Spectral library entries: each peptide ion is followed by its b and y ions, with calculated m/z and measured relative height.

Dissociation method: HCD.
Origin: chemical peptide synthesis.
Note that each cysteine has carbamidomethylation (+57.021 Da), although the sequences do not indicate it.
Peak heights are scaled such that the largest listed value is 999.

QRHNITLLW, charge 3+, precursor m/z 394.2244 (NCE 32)
moz:205.097, relInt:999, annotation:y1
moz:211.617, relInt:25, annotation:b3++
moz:268.638, relInt:799, annotation:b4++
moz:285.167, relInt:100, annotation:b2
moz:318.181, relInt:70, annotation:y2
moz:325.180, relInt:761, annotation:b5++
moz:375.704, relInt:867, annotation:b6++
moz:422.226, relInt:241, annotation:b3
moz:432.246, relInt:285, annotation:b7++
moz:488.788, relInt:29, annotation:b8++
moz:536.269, relInt:454, annotation:b4
moz:649.353, relInt:172, annotation:b5
moz:750.401, relInt:384, annotation:b6
moz:863.485, relInt:428, annotation:b7

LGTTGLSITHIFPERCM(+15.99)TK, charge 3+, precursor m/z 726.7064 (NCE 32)
moz:147.113, relInt:220, annotation:y1
moz:171.113, relInt:129, annotation:b2
moz:272.160, relInt:606, annotation:b3
moz:373.208, relInt:167, annotation:b4
moz:430.230, relInt:48, annotation:b5
moz:469.215, relInt:98, annotation:y7++
moz:542.749, relInt:97, annotation:y8++
moz:555.227, relInt:51, annotation:y4
moz:599.291, relInt:98, annotation:y9++
moz:667.821, relInt:302, annotation:y10++
moz:711.328, relInt:118, annotation:y5
moz:718.345, relInt:652, annotation:y11++
moz:774.887, relInt:274, annotation:y12++
moz:818.403, relInt:999, annotation:y13++
moz:840.370, relInt:55, annotation:y6
moz:874.945, relInt:334, annotation:y14++
moz:903.456, relInt:999, annotation:y15++
moz:937.423, relInt:740, annotation:y7
moz:953.979, relInt:599, annotation:y16++
moz:1084.491, relInt:680, annotation:y8
moz:1197.575, relInt:248, annotation:y9
moz:1334.634, relInt:144, annotation:y10
moz:1435.682, relInt:122, annotation:y11

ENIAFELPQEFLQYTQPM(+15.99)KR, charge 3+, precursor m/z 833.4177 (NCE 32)
moz:175.119, relInt:95, annotation:y1
moz:244.093, relInt:864, annotation:b2
moz:303.214, relInt:38, annotation:y2
moz:357.177, relInt:304, annotation:b3
moz:428.214, relInt:96, annotation:b4
moz:450.249, relInt:17, annotation:y3
moz:534.269, relInt:13, annotation:y8++
moz:547.302, relInt:300, annotation:y4
moz:575.282, relInt:19, annotation:b5
moz:590.811, relInt:12, annotation:y9++
moz:664.345, relInt:36, annotation:y10++
moz:675.361, relInt:102, annotation:y5
moz:704.325, relInt:32, annotation:b6
moz:728.866, relInt:34, annotation:y11++
moz:776.408, relInt:135, annotation:y6
moz:792.896, relInt:51, annotation:y12++
moz:817.409, relInt:16, annotation:b7
moz:841.422, relInt:999, annotation:y13++
moz:897.964, relInt:236, annotation:y14++
moz:939.472, relInt:204, annotation:y7
moz:962.485, relInt:144, annotation:y15++
moz:1036.020, relInt:193, annotation:y16++
moz:1067.530, relInt:199, annotation:y8
moz:1071.538, relInt:174, annotation:y17++
moz:1128.080, relInt:22, annotation:y18++
moz:1180.614, relInt:129, annotation:y9
moz:1327.683, relInt:107, annotation:y10
moz:1456.725, relInt:60, annotation:y11
moz:1584.784, relInt:14, annotation:y12
moz:1681.837, relInt:106, annotation:y13

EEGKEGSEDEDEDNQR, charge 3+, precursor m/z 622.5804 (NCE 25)
moz:175.119, relInt:172, annotation:y1
moz:259.092, relInt:163, annotation:b2
moz:417.220, relInt:234, annotation:y3
moz:532.247, relInt:667, annotation:y4
moz:661.290, relInt:469, annotation:y5
moz:717.305, relInt:189, annotation:b7
moz:776.317, relInt:699, annotation:y6
moz:804.324, relInt:999, annotation:y14++
moz:846.348, relInt:269, annotation:b8
moz:1020.386, relInt:185, annotation:y8

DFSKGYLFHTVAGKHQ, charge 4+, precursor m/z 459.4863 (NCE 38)
moz:147.076, relInt:451, annotation:y1
moz:263.103, relInt:116, annotation:b2
moz:270.648, relInt:33, annotation:y5++
moz:284.135, relInt:999, annotation:y2
moz:293.159, relInt:15, annotation:y8+++
moz:320.182, relInt:32, annotation:y6++
moz:350.135, relInt:22, annotation:b3
moz:370.706, relInt:17, annotation:y7++
moz:412.230, relInt:109, annotation:y3
moz:439.236, relInt:210, annotation:y8++
moz:469.252, relInt:226, annotation:y4
moz:478.230, relInt:11, annotation:b4
moz:495.937, relInt:12, annotation:y13+++
moz:512.770, relInt:85, annotation:y9++
moz:524.948, relInt:15, annotation:y14+++
moz:535.251, relInt:53, annotation:b5
moz:540.289, relInt:400, annotation:y5
moz:548.267, relInt:14, annotation:b9++
moz:569.312, relInt:69, annotation:y10++
moz:598.790, relInt:15, annotation:b10++
moz:639.357, relInt:200, annotation:y6
moz:650.844, relInt:11, annotation:y11++
moz:679.354, relInt:122, annotation:y12++
moz:698.314, relInt:57, annotation:b6
moz:740.405, relInt:272, annotation:y7
moz:743.402, relInt:19, annotation:y13++
moz:811.398, relInt:12, annotation:b7
moz:860.452, relInt:56, annotation:y15++
moz:877.464, relInt:80, annotation:y8
moz:958.467, relInt:29, annotation:b8
moz:1024.532, relInt:24, annotation:y9

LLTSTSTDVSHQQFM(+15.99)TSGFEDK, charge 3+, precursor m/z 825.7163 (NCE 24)
moz:147.113, relInt:10, annotation:y1
moz:227.175, relInt:243, annotation:b2
moz:262.140, relInt:31, annotation:y2
moz:328.223, relInt:68, annotation:b3
moz:391.182, relInt:11, annotation:y3
moz:415.255, relInt:9, annotation:b4
moz:516.303, relInt:8, annotation:b5
moz:538.251, relInt:5, annotation:y4
moz:595.272, relInt:21, annotation:y5
moz:603.335, relInt:6, annotation:b6
moz:667.290, relInt:7, annotation:y11++
moz:682.304, relInt:16, annotation:y6
moz:735.820, relInt:22, annotation:y12++
moz:779.336, relInt:53, annotation:y13++
moz:783.352, relInt:25, annotation:y7
moz:828.870, relInt:48, annotation:y14++
moz:886.383, relInt:51, annotation:y15++
moz:930.387, relInt:22, annotation:y8
moz:936.907, relInt:122, annotation:y16++
moz:980.423, relInt:265, annotation:y17++
moz:1030.947, relInt:227, annotation:y18++
moz:1042.983, relInt:34, annotation:b19++
moz:1074.463, relInt:332, annotation:y19++
moz:1077.456, relInt:21, annotation:y9
moz:1124.987, relInt:999, annotation:y20++
moz:1181.529, relInt:79, annotation:y21++
moz:1205.514, relInt:22, annotation:y10
moz:1333.573, relInt:13, annotation:y11
moz:1470.632, relInt:6, annotation:y12
moz:1557.664, relInt:15, annotation:y13

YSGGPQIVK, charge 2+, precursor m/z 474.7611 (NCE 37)
moz:147.113, relInt:531, annotation:y1
moz:246.181, relInt:350, annotation:y2
moz:251.103, relInt:335, annotation:b2
moz:292.692, relInt:129, annotation:y5++
moz:321.203, relInt:38, annotation:y6++
moz:359.265, relInt:397, annotation:y3
moz:365.146, relInt:35, annotation:b4
moz:462.198, relInt:11, annotation:b5
moz:487.324, relInt:68, annotation:y4
moz:584.377, relInt:375, annotation:y5
moz:590.257, relInt:30, annotation:b6
moz:641.398, relInt:240, annotation:y6
moz:698.420, relInt:862, annotation:y7
moz:703.341, relInt:11, annotation:b7
moz:785.452, relInt:999, annotation:y8

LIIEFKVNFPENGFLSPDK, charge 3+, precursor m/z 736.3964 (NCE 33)
moz:147.113, relInt:248, annotation:y1
moz:227.175, relInt:999, annotation:b2
moz:262.140, relInt:96, annotation:y2
moz:340.259, relInt:87, annotation:b3
moz:359.193, relInt:815, annotation:y3
moz:446.225, relInt:507, annotation:y4
moz:469.302, relInt:80, annotation:b4
moz:552.272, relInt:190, annotation:y10++
moz:559.309, relInt:231, annotation:y5
moz:706.377, relInt:91, annotation:y6
moz:744.465, relInt:36, annotation:b6
moz:763.398, relInt:378, annotation:y7
moz:796.409, relInt:144, annotation:y14++
moz:843.534, relInt:30, annotation:b7
moz:869.944, relInt:105, annotation:y15++
moz:877.441, relInt:225, annotation:y8
moz:973.525, relInt:100, annotation:b17++
moz:991.007, relInt:222, annotation:y17++
moz:1006.484, relInt:123, annotation:y9
moz:1103.537, relInt:595, annotation:y10
moz:1250.605, relInt:144, annotation:y11
moz:1364.648, relInt:183, annotation:y12
moz:1463.717, relInt:119, annotation:y13

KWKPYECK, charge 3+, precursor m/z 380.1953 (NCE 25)
moz:147.113, relInt:282, annotation:y1
moz:307.143, relInt:153, annotation:y2
moz:315.182, relInt:140, annotation:b2
moz:348.655, relInt:218, annotation:y5++
moz:412.702, relInt:191, annotation:y6++
moz:436.186, relInt:104, annotation:y3
moz:496.737, relInt:99, annotation:b7++
moz:505.742, relInt:588, annotation:y7++
moz:599.249, relInt:127, annotation:y4
moz:696.302, relInt:999, annotation:y5

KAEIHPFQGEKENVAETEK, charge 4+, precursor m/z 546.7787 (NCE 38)
moz:147.113, relInt:797, annotation:y1
moz:200.139, relInt:67, annotation:b2
moz:276.155, relInt:210, annotation:y2
moz:329.182, relInt:101, annotation:b3
moz:377.203, relInt:409, annotation:y3
moz:412.227, relInt:102, annotation:b7++
moz:442.266, relInt:198, annotation:b4
moz:506.246, relInt:298, annotation:y4
moz:524.269, relInt:85, annotation:y9++
moz:535.930, relInt:105, annotation:y14+++
moz:569.288, relInt:100, annotation:b10++
moz:577.283, relInt:999, annotation:y5
moz:579.325, relInt:624, annotation:b5
moz:617.302, relInt:212, annotation:y11++
moz:619.311, relInt:79, annotation:y16+++
moz:676.351, relInt:294, annotation:y6
moz:681.331, relInt:152, annotation:y12++
moz:686.004, relInt:115, annotation:y18+++
moz:754.865, relInt:209, annotation:y13++
moz:754.878, relInt:209, annotation:b13++
moz:790.394, relInt:240, annotation:y7
moz:803.391, relInt:272, annotation:y14++
moz:804.412, relInt:156, annotation:b14++
moz:823.446, relInt:76, annotation:b7
moz:919.437, relInt:190, annotation:y8
moz:1233.596, relInt:88, annotation:y11

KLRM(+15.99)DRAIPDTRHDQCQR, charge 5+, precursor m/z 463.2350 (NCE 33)
moz:175.119, relInt:92, annotation:y1
moz:232.108, relInt:9, annotation:y3++
moz:272.822, relInt:2, annotation:b6+++
moz:296.137, relInt:6, annotation:y4++
moz:296.501, relInt:2, annotation:b7+++
moz:303.178, relInt:88, annotation:y2
moz:333.823, relInt:7, annotation:y7+++
moz:334.196, relInt:9, annotation:b8+++
moz:353.650, relInt:8, annotation:y5++
moz:367.505, relInt:999, annotation:y8+++
moz:408.729, relInt:13, annotation:b6++
moz:422.180, relInt:25, annotation:y6++
moz:438.199, relInt:17, annotation:y10+++
moz:490.605, relInt:20, annotation:b12+++
moz:500.230, relInt:16, annotation:y7++
moz:500.790, relInt:36, annotation:b8++
moz:536.291, relInt:23, annotation:b13+++
moz:550.754, relInt:57, annotation:y8++
moz:574.634, relInt:73, annotation:b14+++
moz:591.267, relInt:71, annotation:y4
moz:606.830, relInt:340, annotation:b10++
moz:608.268, relInt:15, annotation:y9++
moz:617.320, relInt:23, annotation:b15+++
moz:656.794, relInt:19, annotation:y10++
moz:660.350, relInt:6, annotation:b5
moz:706.294, relInt:18, annotation:y5
moz:735.404, relInt:6, annotation:b12++